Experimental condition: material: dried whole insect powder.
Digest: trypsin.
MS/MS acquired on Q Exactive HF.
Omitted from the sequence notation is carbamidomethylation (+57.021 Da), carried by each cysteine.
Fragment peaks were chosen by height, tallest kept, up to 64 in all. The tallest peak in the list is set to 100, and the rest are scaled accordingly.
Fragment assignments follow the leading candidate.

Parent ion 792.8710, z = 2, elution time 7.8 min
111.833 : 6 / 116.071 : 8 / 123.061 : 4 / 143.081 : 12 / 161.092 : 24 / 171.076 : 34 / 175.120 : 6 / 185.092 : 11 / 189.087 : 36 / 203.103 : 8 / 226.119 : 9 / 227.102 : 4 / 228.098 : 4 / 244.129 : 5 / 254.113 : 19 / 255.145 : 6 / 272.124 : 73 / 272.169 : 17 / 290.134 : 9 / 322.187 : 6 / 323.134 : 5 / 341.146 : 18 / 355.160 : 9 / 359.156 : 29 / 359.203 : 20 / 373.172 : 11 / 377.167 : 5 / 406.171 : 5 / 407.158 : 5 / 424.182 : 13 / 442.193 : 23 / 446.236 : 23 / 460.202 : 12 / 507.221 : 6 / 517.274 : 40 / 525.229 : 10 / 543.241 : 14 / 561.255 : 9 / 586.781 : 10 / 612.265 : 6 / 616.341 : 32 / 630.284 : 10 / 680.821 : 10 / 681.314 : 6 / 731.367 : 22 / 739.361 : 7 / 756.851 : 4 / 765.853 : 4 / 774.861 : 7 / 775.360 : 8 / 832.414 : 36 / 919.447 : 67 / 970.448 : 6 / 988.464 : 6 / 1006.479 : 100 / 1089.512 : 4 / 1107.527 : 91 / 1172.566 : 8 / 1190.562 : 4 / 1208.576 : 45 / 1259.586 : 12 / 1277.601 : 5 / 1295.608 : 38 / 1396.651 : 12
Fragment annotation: 175.120 [y_1 +R], 272.169 [y_2 +P], 359.203 [y_3 +S], 446.236 [y_4 +S], 517.274 [y_5 +A], 616.341 [y_6 +V], 731.367 [y_7 +D], 832.414 [y_8 +T], 919.447 [y_9 +S], 1006.479 [y_10 +S], 1107.527 [y_11 +T], 1208.576 [y_12 +T], 1295.608 [y_13 +S], 1396.651 [y_14 +T], 189.087 [b_2 +ST], 290.134 [b_3 +T], 377.167 [b_4 +S], 255.145 [y_2-NH3], 988.464 [y_10-H2O], 1089.512 [y_11-H2O], 1190.562 [y_12-H2O], 1277.601 [y_13-H2O], 171.076 [b_2-H2O], 272.124 [b_3-H2O], 359.156 [b_4-H2O], 460.202 [b_5-H2O], 561.255 [b_6-H2O], 161.092 [a_2], 185.092 [int SP], 203.103 [int TT], 373.172 [int DVAS]
Candidate sequences:
#1 STTSTTSSTDVASSPR - secure, 99%
Calculated monoisotopic mass: 1583.7275 Da
Mass error: -0.0 ppm
Matched intensity: 75%
Protein match: Heat shock protein 20.6 (Q0ZLZ3)
Precursor neutral mass: 1583.727 Da